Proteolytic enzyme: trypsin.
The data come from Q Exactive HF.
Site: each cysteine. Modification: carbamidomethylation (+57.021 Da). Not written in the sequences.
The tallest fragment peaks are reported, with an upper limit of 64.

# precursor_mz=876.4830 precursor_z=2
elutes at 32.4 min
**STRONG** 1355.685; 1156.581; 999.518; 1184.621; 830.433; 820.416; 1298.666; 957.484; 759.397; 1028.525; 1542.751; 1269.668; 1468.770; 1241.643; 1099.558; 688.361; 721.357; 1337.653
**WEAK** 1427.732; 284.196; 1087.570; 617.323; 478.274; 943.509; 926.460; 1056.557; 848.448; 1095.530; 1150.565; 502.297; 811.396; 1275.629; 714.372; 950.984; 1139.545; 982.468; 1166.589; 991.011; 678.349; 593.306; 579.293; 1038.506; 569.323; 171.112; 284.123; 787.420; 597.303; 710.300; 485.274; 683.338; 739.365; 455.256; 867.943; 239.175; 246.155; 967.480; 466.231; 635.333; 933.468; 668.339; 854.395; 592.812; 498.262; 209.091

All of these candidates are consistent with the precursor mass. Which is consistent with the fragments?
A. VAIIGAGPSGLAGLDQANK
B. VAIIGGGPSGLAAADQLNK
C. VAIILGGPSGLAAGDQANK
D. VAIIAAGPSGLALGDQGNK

Answer: B, VAIIGGGPSGLAAADQLNK.

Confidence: 99%
Fragment assignments: 1355.685 (y_15); 1184.621 (y_12); 830.433 (y_8); 1298.666 (y_14); 759.397 (y_7); 1468.770 (y_16); 1241.643 (y_13); 688.361 (y_6); 284.196 (b_3); 1087.570 (y_11); 617.323 (y_5); 943.509 (y_9); 502.297 (y_4); 678.349 (y_15++); 171.112 (b_2); 485.274 (y_4-NH3); 592.812 (y_12++)